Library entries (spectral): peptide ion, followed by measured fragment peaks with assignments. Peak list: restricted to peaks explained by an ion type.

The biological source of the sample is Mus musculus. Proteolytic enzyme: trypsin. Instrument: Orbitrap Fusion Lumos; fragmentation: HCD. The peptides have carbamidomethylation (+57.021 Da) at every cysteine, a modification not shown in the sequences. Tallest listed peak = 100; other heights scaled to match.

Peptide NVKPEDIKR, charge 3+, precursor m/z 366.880
158.092 21 y1-17
175.119 100 y1
186.124 30 a2
208.652 33 y3^2+
303.215 56 y2
379.214 35 y6^2+
416.298 27 y3
443.264 25 y7^2+
531.325 31 y4
660.367 40 y5
757.418 95 y6
ID confidence: 0.99

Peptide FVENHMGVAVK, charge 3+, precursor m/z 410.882
120.080 100 imm(F)
129.102 26 y1-18
130.086 24 y1-17
147.112 36 y1
219.149 22 a2
246.182 6 y2
371.208 6 y7^2+
381.152 5 ENH internal
473.307 8 y5
483.747 4 y9-18^2+
542.283 6 y10^2+
604.344 9 y6
741.401 4 y7
ID confidence: 0.99

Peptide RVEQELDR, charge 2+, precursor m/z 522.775
157.107 10 y1-18
158.091 11 y1-17
175.118 96 y1
239.152 5 b2-17
273.120 10 y2-17
385.220 18 b3
386.209 7 y3-17
403.227 14 y3
496.249 6 b4-17
513.282 11 b4
513.770 6 prec-18^2+
514.264 100 prec-17^2+
625.301 16 b5-17
642.319 39 b5
643.302 7 y5-17
660.333 14 y5
727.410 8 a6
738.375 7 b6-17
755.396 11 b6
789.374 21 y6
853.405 17 b7-17
870.429 66 b7
888.446 40 y7
ID confidence: 0.99

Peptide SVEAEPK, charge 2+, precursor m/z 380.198
129.102 13 y1-18
130.086 4 y1-17
147.113 12 y1
159.113 100 a2
169.097 1 b2-18
173.092 4 EA-28 internal
183.077 5 EA-18 internal
187.108 10 b2
201.087 5 EA internal
226.155 12 y2-18
227.102 1 EP internal
244.166 79 y2
355.198 14 y3-18
373.209 1 y3
444.246 7 y4
555.278 9 y5-18
573.288 22 y5
ID confidence: 0.99

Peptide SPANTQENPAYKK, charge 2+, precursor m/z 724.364
129.101 100 y1-18
130.085 27 y1-17
136.075 47 imm(Y)
147.112 60 y1
157.096 68 a2
185.091 74 b2
238.118 32 b3-18
256.128 42 b3
275.208 30 y2
283.139 29 PAN internal
370.169 19 b4
438.270 36 y3
460.253 20 PAYK internal
606.358 69 y5
680.847 23 y12^2+
720.393 27 y6
849.445 29 y7
960.471 37 y8-17
977.504 32 y8
1078.549 55 y9
1175.561 20 y10-17
1192.598 51 y10
1263.632 49 y11
ID confidence: 0.99

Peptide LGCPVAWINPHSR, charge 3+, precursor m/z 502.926
133.043 72 imm(C(cam))
143.118 7 a2
159.091 21 imm(W)
169.133 62 PV-28 internal
171.113 40 b2
175.118 12 y1
197.128 34 PV internal
235.119 6 PH internal
248.635 10 y4^2+
258.123 14 AW internal
262.151 10 y2
268.165 33 PVA internal
331.145 25 b3
382.187 6 y3-17
399.212 9 y3
428.197 7 b4
446.725 6 y7-17^2+
454.244 13 PVAW internal
455.241 5 y7^2+
479.236 10 y4-17
490.757 10 y8^2+
496.263 65 y4
588.817 10 y10^2+
593.280 9 y5-17
610.305 63 y5
723.388 59 y6
891.446 5 y7-18
909.466 56 y7
963.477 7 y8-17
980.502 100 y8
1079.566 21 y9
1176.618 14 y10
ID confidence: 0.99